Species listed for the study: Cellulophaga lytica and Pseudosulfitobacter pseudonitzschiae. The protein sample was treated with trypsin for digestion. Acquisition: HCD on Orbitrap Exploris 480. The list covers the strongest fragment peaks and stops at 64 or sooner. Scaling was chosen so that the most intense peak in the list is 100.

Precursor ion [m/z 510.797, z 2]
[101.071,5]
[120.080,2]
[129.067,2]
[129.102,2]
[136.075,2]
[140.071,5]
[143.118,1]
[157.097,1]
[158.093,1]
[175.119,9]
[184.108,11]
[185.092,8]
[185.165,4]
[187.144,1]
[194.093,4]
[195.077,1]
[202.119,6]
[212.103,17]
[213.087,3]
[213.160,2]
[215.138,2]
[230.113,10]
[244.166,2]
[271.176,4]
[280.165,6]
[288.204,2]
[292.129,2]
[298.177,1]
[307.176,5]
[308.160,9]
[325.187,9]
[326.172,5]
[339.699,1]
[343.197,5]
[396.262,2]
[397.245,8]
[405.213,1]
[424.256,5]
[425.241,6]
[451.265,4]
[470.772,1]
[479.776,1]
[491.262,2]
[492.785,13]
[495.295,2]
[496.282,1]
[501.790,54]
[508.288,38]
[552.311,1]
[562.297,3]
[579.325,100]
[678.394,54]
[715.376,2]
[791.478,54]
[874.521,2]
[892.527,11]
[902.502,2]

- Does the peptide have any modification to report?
  No reportable modification.

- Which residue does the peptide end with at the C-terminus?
  Arginine, R.

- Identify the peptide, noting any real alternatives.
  {"QTLVAGYLR": "confident, 99%"}

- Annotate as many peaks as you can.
  101.071 -> a1, 129.067 -> internal-AG, 136.075 -> imm Y, 158.093 -> y1-17, 175.119 -> y1, 185.165 -> internal-LV-28, 187.144 -> internal-TL-28, 202.119 -> a2, 212.103 -> b2-18, 213.087 -> b2-17, 213.160 -> internal-LV, 215.138 -> internal-TL, 230.113 -> b2, 271.176 -> y2-17, 288.204 -> y2, 292.129 -> internal-AGY, 325.187 -> b3-18, 326.172 -> b3-17, 339.699 -> y6^2, 343.197 -> b3, 405.213 -> internal-AGYL, 424.256 -> b4-18, 425.241 -> b4-17, 451.265 -> y3, 491.262 -> y4-17, 495.295 -> b5-18, 496.282 -> b5-17, 501.790 -> precursor-18^2, 508.288 -> y4, 552.311 -> b6-18, 562.297 -> y5-17, 579.325 -> y5, 678.394 -> y6, 715.376 -> b7-18, 791.478 -> y7, 874.521 -> y8-18, 892.527 -> y8

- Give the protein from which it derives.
  DNA helicase RecQ (Celly_0030, F0RFC3, Cellulophaga lytica), residues 478 to 486.

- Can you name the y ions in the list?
  y1, y2, y3, y4, y5, y6, y7 and y8.

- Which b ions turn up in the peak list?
  b2 and b3.

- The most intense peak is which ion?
  The m/z 579.325 peak is y5, meaning the last 5 residues (AGYLR), charge 1+.